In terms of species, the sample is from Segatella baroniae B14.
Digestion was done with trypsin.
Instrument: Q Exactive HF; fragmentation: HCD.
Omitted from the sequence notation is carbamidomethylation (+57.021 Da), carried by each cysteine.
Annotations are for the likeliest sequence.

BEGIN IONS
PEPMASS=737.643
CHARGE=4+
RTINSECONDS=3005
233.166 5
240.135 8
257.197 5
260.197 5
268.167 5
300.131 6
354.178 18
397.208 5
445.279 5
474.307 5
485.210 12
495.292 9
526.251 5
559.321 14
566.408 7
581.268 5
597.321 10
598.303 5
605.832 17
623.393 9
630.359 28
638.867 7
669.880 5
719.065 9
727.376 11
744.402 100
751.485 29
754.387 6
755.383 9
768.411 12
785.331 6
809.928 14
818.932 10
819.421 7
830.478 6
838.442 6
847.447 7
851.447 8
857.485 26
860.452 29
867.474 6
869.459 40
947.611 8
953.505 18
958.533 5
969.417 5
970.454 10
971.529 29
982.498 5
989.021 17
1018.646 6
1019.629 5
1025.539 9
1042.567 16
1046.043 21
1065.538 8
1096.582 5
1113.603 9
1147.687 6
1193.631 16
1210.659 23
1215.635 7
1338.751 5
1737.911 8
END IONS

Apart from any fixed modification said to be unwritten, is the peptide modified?
No, none to report.

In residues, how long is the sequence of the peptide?
29 residues.

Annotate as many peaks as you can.
260.197 is y2 +IK | 445.279 is y4 +NA | 559.321 is y5 +N | 630.359 is y6 +A | 744.402 is y7 +N | 857.485 is y8 +I | 971.529 is y9 +N | 1042.567 is y10 +A | 1113.603 is y11 +A | 1210.659 is y12 +P | 605.832 is y12++ | 257.197 is b2 +KK | 566.408 is b5 +PVL | 751.485 is b7 +GQ | 947.611 is b9 +PV | 474.307 is b9++ | 1018.646 is b10 +A | 1147.687 is b11 +E | 638.867 is b12++ +E | 768.411 is b15++ +SGD | 818.932 is b16++ +T | 1737.911 is b17 +T | 869.459 is b17++ | 953.505 is b19++ +PA | 989.021 is b20++ +A | 1046.043 is b21++ +N | 727.376 is y7-NH3 | 1025.539 is y10-NH3 | 1096.582 is y11-NH3 | 1193.631 is y12-NH3 | 597.321 is y12-NH3++ | 755.383 is y15-H2O++ | 809.928 is b16-H2O++ | 860.452 is b17-H2O++ | 240.135 is PAA internal | 268.167 is PVA internal | 300.131 is NAN internal | 354.178 is PAAN internal | 397.208 is PVAE internal | 495.292 is PVLGQ internal | 526.251 is PVAEE internal

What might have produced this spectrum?
KKPVLGQPVAEESGDTTPAANINANNAIK
Confidence: 99%

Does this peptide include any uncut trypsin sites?
1 missed, following K1.

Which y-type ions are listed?
y2, y4, y5, y6, y7, y8, y9, y10, y11 and y12.

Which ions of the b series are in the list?
b2, b5, b7, b9, b10, b11, b12, b15, b16, b17, b19, b20 and b21.